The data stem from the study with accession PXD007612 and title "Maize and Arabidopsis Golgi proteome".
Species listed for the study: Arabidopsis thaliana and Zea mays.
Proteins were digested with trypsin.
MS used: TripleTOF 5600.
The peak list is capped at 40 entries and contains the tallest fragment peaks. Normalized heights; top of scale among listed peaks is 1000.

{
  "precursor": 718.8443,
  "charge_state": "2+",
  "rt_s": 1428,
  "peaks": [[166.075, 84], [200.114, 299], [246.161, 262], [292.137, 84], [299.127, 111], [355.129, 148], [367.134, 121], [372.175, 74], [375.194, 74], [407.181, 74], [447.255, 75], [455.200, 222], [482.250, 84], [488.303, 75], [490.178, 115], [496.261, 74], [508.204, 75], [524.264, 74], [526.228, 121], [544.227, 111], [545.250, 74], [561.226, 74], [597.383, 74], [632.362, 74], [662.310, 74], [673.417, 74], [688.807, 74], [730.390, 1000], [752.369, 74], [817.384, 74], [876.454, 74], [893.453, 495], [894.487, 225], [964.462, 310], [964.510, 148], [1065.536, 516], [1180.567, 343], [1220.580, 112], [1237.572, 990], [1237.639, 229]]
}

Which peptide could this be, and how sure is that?
AQGDTAYGANLEAR, 0.99

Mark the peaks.
y2 at 246.161, b4-NH3 at 355.129, y3 at 375.194, b5-H2O at 455.200, y10-H2O(2+) at 524.264, b6-H2O at 526.228, b6 at 544.227, y7 at 730.390, y8-NH3 at 876.454, y8 at 893.453, y9 at 964.462, y10 at 1065.536, y11 at 1180.567, y12-NH3 at 1220.580, y12 at 1237.572

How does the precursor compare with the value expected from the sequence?
The theoretical m/z is 718.8419, which gives an error of +3.4 ppm.

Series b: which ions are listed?
b6.

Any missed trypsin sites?
No.

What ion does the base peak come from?
The identity of the m/z 730.390 peak is y7: the last 7 residues (GANLEAR), charge 1+.